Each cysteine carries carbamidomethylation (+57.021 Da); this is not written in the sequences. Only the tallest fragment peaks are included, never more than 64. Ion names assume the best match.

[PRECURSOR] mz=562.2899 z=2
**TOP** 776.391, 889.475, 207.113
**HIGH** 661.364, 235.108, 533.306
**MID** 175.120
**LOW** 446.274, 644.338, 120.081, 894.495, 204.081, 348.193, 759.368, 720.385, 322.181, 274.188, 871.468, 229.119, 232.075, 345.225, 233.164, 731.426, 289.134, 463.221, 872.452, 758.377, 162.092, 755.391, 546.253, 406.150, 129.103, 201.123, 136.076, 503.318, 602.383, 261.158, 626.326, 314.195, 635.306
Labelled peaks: y1 (175.120); y2 (274.188); y3 (345.225); y4 (446.274); y5 (533.306); y6 (661.364); y7 (776.391); y8 (889.475); b2 (235.108); b3 (348.193); b4 (463.221); y6-NH3 (644.338); y6-H2O++ (322.181); y7-H2O (758.377); y7-NH3 (759.368); y8-H2O (871.468); y8-NH3 (872.452); a2 (207.113); int LD-CO (201.123); int LD (229.119); int FL-CO (233.164); int FL (261.158); imm F (120.081)
ID: SFLDQSTAVR
Conf.: secure, 99%
Also possible: none close
Modifications: none
Precursor mass error: -1.5 ppm
Share of listed intensity explained: 92%
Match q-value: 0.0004
Precursor neutral mass: 1122.565 Da
Stretches of unproven order: S1-F2

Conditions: The study's record names Spodoptera frugiperda and Trichoplusia ni. Protease for the digest: trypsin. Note that fragments of known charge are reported as if singly charged.